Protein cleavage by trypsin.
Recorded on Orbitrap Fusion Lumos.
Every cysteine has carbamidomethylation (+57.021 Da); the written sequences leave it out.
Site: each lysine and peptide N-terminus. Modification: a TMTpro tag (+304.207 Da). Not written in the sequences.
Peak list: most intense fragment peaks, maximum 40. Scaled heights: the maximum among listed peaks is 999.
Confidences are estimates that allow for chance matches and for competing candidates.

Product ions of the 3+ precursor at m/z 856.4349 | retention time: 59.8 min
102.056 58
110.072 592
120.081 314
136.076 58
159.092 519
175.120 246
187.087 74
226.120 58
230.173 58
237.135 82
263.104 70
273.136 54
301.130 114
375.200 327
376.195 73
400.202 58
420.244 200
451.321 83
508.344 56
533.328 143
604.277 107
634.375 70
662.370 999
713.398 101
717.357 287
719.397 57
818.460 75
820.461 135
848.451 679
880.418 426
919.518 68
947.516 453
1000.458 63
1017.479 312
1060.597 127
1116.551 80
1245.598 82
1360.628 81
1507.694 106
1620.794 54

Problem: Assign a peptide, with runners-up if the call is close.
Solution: DLEWVIFDEVHYINDAER
P(correct): 0.99
Not ruled out: nothing close

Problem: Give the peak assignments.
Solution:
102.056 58 immonium E
110.072 592 immonium H
120.081 314 immonium F
136.076 58 immonium Y
159.092 519 immonium W
175.120 246 y_1
187.087 74 none
226.120 58 none
230.173 58 none
237.135 82 int VH
263.104 70 int FD
273.136 54 int HY-CO
301.130 114 int HY
375.200 327 y_3
376.195 73 none
400.202 58 int VHY
420.244 200 b_1
451.321 83 none
508.344 56 none
533.328 143 b_2
604.277 107 y_5
634.375 70 a_3
662.370 999 b_3
713.398 101 none
717.357 287 y_6
719.397 57 none
818.460 75 none
820.461 135 a_4
848.451 679 b_4
880.418 426 y_7
919.518 68 none
947.516 453 b_5
1000.458 63 y_8-NH3
1017.479 312 y_8
1060.597 127 b_6
1116.551 80 y_9
1245.598 82 y_10
1360.628 81 y_11
1507.694 106 y_12
1620.794 54 y_13